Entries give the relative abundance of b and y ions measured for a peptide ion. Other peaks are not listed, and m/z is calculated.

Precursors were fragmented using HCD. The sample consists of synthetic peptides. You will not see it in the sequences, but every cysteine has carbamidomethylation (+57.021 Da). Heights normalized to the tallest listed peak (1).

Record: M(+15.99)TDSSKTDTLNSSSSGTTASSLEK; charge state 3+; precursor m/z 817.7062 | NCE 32
147.113 0.14 y1
249.090 0.51 b2
276.155 0.17 y2
364.117 0.18 b3
389.239 0.14 y3
451.149 0.10 b4
476.271 0.33 y4
492.203 0.11 b9++
548.745 0.11 b10++
563.304 0.55 y5
605.766 0.16 b11++
634.341 0.38 y6
649.282 0.18 b12++
666.276 0.18 b6
735.388 0.51 y7
767.324 0.10 b7
785.384 0.07 y16++
836.436 0.43 y8
882.351 0.13 b8
893.457 1.00 y9
980.490 0.84 y10
983.399 0.27 b9
988.423 0.05 b20++
1044.501 0.07 y21++
1067.521 1.00 y11
1096.483 0.30 b10
1102.014 0.10 y22++
1154.554 0.52 y12
1210.526 0.14 b11
1241.586 0.39 y13
1355.629 0.21 y14

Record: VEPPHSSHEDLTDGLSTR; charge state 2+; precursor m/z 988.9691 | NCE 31
175.119 0.01 y1
229.118 0.03 b2
276.167 0.01 y2
326.171 0.01 b3
363.199 0.01 y3
423.224 0.01 b4
533.304 0.10 y5
560.283 0.01 b5
622.299 0.01 y11++
647.315 0.01 b6
648.331 0.01 y6
665.815 0.01 y12++
709.331 0.01 y13++
734.347 0.01 b7
749.379 0.01 y7
777.861 0.14 y14++
826.387 0.09 y15++
862.463 0.04 y8
871.406 0.01 b8
874.914 1.00 y16++
939.435 0.01 y17++
977.490 0.02 y9
1000.448 0.01 b9
1106.532 0.02 y10
1115.475 0.01 b10
1228.559 0.01 b11
1243.591 0.03 y11
1330.623 0.04 y12
1417.655 0.05 y13
1444.634 0.01 b13
1554.714 0.02 y14
1651.767 0.03 y15
1748.820 0.01 y16

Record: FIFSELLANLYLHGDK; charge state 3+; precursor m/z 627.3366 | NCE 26
147.113 0.02 y1
261.160 0.30 b2
262.140 0.01 y2
319.161 0.05 y3
366.687 0.01 y6++
408.228 0.02 b3
423.229 0.01 y7++
456.220 0.05 y4
480.251 0.01 y8++
495.260 0.01 b4
515.769 0.03 y9++
569.304 0.04 y5
572.311 0.07 y10++
624.303 0.02 b5
628.854 0.06 y11++
693.375 0.07 y12++
732.367 0.10 y6
736.891 0.22 y13++
737.387 0.17 b6
810.425 1.00 y14++
845.452 0.03 y7
850.471 0.01 b7
866.967 0.06 y15++
959.495 0.07 y8
1030.532 0.10 y9
1035.551 0.01 b9
1143.616 0.05 y10
1256.700 0.01 y11

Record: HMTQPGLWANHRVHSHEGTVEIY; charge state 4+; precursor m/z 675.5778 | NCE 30
182.081 0.84 y1
269.107 0.63 b2
295.165 0.22 y2
298.136 0.04 b5++
370.154 0.06 b3
498.213 0.27 b4
630.641 0.05 b16+++
637.298 0.05 b11++
652.287 0.11 b6
673.655 0.09 b17+++
692.662 0.09 b18+++
715.349 0.11 b12++
726.345 0.28 b19+++
759.368 0.23 b20+++
764.883 0.04 b13++
765.371 0.08 b7
777.386 0.05 y20+++
802.382 1.00 b21+++
840.077 0.05 b22+++
874.927 0.04 y15++
876.929 0.11 b15++
945.458 0.05 b16++
947.447 0.07 y8
1009.979 0.05 b17++
1136.531 0.04 b10
1203.069 0.05 b21++

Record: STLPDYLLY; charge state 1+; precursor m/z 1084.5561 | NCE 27
189.087 0.03 b2
295.165 0.09 y2
302.171 0.07 b3
399.224 0.03 b4
408.249 0.02 y3
514.251 0.06 b5
571.313 0.04 y4
677.314 0.52 b6
783.392 1.00 y6
790.398 0.48 b7
896.476 0.18 y7
903.482 0.15 b8

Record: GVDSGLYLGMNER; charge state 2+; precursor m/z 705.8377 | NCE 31
157.097 0.22 b2
175.119 0.20 y1
272.124 0.15 b3
304.162 0.06 y2
359.156 0.04 b4
416.178 0.06 b5
418.204 0.09 y3
529.262 0.07 b6
549.245 0.10 y4
606.266 0.92 y5
692.325 0.04 b7
719.350 0.75 y6
882.414 1.00 y7
995.498 0.23 y8
1052.519 0.31 y9
1139.551 0.19 y10
1254.578 0.23 y11

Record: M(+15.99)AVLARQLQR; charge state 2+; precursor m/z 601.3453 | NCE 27
175.119 1.00 y1
219.080 0.24 b2
303.178 0.09 y2
318.148 0.54 b3
431.232 0.15 b4
492.309 0.08 y8++
514.289 0.14 b9++
544.320 0.20 y4
899.513 0.14 b8
1027.572 0.47 b9

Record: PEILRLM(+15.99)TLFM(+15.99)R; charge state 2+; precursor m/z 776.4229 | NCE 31
175.119 1.00 y1
227.103 0.69 b2
340.187 0.43 b3
435.249 0.07 b7++
453.271 0.11 b4
469.223 0.09 y3
582.307 0.19 y4
609.372 0.35 b5
663.375 0.81 y10++
683.354 0.12 y5
689.367 0.07 b11++
830.390 0.07 y6
869.491 0.10 b7
943.474 0.13 y7
1083.623 0.20 b9
1230.692 0.14 b10
1377.727 0.09 b11

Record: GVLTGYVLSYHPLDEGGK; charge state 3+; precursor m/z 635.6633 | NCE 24
147.113 0.01 y1
157.097 0.18 b2
261.156 0.02 y3
270.181 0.18 b3
358.185 0.01 y7++
371.229 0.15 b4
390.198 0.05 y4
426.714 0.02 y8++
428.250 0.02 b5
505.225 0.01 y5
508.246 0.01 y9++
551.762 0.10 y10++
591.314 0.02 b6
608.304 0.15 y11++
618.309 0.01 y6
657.838 0.20 y12++
690.382 0.01 b7
715.362 0.10 y7
739.370 0.19 y13++
767.880 0.85 y14++
803.466 0.01 b8
818.404 1.00 y15++
852.421 0.05 y8
874.946 0.56 y16++
1015.484 0.02 y9
1102.516 0.05 y10
1215.600 0.03 y11
1314.669 0.01 y12

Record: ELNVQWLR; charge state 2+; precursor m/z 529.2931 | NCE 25
175.119 0.19 y1
243.134 0.14 b2
288.203 0.19 y2
301.674 0.01 y4++
351.208 0.03 y5++
357.177 0.14 b3
408.230 0.08 y6++
456.245 0.05 b4
464.772 0.04 y7++
474.282 0.57 y3
602.341 1.00 y4
701.409 0.31 y5
770.383 0.02 b6
815.452 0.66 y6
928.536 0.01 y7

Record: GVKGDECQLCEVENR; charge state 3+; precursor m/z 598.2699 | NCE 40
157.097 0.09 b2
175.119 0.35 y1
285.192 0.02 b3
289.162 0.63 y2
293.645 0.03 b6++
342.214 0.05 b4
373.661 0.02 b7++
418.204 0.37 y3
457.241 0.17 b5
517.273 0.58 y4
586.283 0.28 b6
646.315 0.57 y5
746.314 0.12 b7
806.346 1.00 y6
874.372 0.12 b8
919.430 0.28 y7
1047.489 0.02 y8

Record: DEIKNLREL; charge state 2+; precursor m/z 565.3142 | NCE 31
132.102 0.02 y1
245.077 0.64 b2
261.145 0.01 y2
358.161 0.05 b3
386.737 0.34 y6++
417.246 0.12 y3
435.246 0.06 b7++
443.279 0.39 y7++
499.767 0.07 b8++
507.801 0.11 y8++
530.330 0.20 y4
600.299 0.04 b5
644.373 1.00 y5
713.383 0.01 b6
772.468 0.91 y6
869.484 0.02 b7
885.552 0.24 y7
998.527 0.01 b8

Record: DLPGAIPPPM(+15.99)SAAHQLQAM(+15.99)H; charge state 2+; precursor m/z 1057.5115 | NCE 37
156.077 0.57 y1
229.118 0.09 b2
303.112 0.16 y2
326.171 0.03 b3
374.149 0.19 y3
383.193 0.26 b4
454.230 1.00 b5
502.208 0.08 y4
567.314 0.08 b6
615.292 0.09 y5
677.306 0.12 y12++
725.832 0.27 y13++
743.350 0.06 y6
774.358 0.26 y14++
880.409 0.15 y7
951.447 0.07 y8
1022.484 0.03 y9
1109.516 0.07 y10
1353.604 0.08 y12
1450.657 0.06 y13
1547.709 0.13 y14

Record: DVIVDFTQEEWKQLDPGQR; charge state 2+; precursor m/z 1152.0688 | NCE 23
175.119 0.02 y1
328.187 0.03 b3
427.255 0.01 b4
457.252 1.00 y4
542.282 0.01 b5
572.279 0.05 y5
685.363 0.02 y6
689.350 0.01 b6
790.398 0.01 b7
807.897 0.01 y13++
813.421 0.05 y7
881.431 0.10 y14++
938.945 0.03 y15++
941.516 0.03 y8
988.479 0.04 y16++
1045.021 0.02 y17++
1047.499 0.02 b9
1094.555 0.03 y18++
1127.596 0.04 y9
1176.542 0.02 b10
1256.638 0.01 y10
1362.621 0.01 b11
1385.681 0.01 y11